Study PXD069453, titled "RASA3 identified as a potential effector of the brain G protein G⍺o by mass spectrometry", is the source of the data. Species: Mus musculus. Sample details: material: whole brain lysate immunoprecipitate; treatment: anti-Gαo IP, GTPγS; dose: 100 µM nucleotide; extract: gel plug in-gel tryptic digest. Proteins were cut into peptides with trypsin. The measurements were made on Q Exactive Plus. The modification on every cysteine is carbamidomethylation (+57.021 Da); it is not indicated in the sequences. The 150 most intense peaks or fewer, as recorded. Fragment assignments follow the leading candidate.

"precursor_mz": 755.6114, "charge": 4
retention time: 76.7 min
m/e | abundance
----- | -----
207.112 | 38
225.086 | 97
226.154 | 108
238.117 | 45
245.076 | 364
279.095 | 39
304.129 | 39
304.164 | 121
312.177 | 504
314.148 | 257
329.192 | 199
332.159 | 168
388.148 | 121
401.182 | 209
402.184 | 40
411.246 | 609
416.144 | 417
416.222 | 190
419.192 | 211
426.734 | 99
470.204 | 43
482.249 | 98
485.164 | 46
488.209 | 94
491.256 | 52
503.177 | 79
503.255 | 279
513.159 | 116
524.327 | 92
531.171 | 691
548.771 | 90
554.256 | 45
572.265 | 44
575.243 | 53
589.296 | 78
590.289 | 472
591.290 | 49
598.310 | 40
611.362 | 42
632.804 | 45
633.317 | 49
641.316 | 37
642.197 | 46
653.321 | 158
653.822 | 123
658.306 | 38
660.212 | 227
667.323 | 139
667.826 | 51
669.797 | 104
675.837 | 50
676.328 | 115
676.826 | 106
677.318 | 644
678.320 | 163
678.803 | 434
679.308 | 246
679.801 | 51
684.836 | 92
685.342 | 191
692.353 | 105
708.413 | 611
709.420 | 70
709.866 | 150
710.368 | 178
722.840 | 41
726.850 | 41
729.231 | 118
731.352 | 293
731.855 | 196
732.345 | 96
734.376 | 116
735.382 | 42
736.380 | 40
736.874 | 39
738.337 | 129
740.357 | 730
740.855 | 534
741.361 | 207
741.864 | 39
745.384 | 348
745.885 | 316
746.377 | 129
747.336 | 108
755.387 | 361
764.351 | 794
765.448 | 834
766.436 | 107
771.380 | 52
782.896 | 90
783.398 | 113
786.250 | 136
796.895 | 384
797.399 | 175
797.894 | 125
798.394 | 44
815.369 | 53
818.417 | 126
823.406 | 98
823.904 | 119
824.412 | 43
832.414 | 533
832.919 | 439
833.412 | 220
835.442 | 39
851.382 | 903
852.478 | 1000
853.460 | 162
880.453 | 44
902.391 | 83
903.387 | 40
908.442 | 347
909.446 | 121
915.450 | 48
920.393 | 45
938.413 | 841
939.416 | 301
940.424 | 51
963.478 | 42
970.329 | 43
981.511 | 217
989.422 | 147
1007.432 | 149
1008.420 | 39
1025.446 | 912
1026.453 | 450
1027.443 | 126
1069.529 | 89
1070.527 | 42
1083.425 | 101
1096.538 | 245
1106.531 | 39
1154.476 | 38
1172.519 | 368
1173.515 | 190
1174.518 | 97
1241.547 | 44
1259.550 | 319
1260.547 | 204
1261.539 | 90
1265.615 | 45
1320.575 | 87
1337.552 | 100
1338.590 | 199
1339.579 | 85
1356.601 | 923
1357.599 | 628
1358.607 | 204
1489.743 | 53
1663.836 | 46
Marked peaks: 226.154 (PK internal), 314.148 (PSF-H2O internal), 329.192 (y3), 332.159 (PSF internal), 416.222 (y4), 419.192 (PSFS internal), 503.255 (y5), 572.265 (PTASSQ internal), 589.296 (b11^2), 590.289 (y6), 591.290 (y6 M+1), 632.804 (b12^2), 658.306 (b6), 667.323 (b13-H2O^2), 667.826 (b13-H2O^2 M+1), 669.797 (y14-H2O^2), 676.328 (b13^2), 676.826 (b13^2 M+1), 677.318 (y7), 678.320 (y7 M+1), 678.803 (y14^2), 679.308 (y14^2 M+1), 731.352 (b14-H2O^2), 731.855 (b14-H2O^2 M+1), 734.376 (PKEELH internal), 735.382 (PKEELH internal M+1), 736.380 (PKEELH internal M+2), 740.357 (b14^2), 740.855 (b14^2 M+1), 741.361 (b14^2 M+2), 741.864 (b14^2 M+3), 747.336 (y8-NH3), 764.351 (y8), 771.380 (b7), 796.895 (b15^2), 797.399 (b15^2 M+1), 823.406 (b16-H2O^2), 823.904 (b16-NH3^2), 824.412 (b16-NH3^2 M+1), 832.414 (b16^2), 832.919 (b16^2 M+1), 851.382 (y9), 880.453 (a8), 908.442 (b8), 909.446 (b8 M+1), 915.450 (b18-H2O^2), 920.393 (y10-H2O), 938.413 (y10), 939.416 (y10 M+1), 940.424 (y10 M+2), 1007.432 (y11-H2O), 1008.420 (y11-NH3), 1025.446 (y11), 1026.453 (y11 M+1), 1106.531 (b10), 1172.519 (y12), 1173.515 (y12 M+1), 1174.518 (y12 M+2), 1241.547 (y13-H2O), 1259.550 (y13), 1260.547 (y13 M+1), 1338.590 (y14-H2O), 1356.601 (y14), 1357.599 (y14 M+1), 1358.607 (y14 M+2), 1663.836 (b16)
Putative IDs:
- SSPKEELHPTASSQLAPSFSSSSSSSSGPR, high, 99%
Elemental formula: C125H199N37O50; Monoisotopic mass: 3018.4167 Da; Intensity explained: 56%; Cleavages seen: 21 of 29; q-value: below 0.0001; Protein: Signal-induced proliferation-associated 1-like protein 1 (Sipa1l1, Q8C0T5); Protein's organism: Mus musculus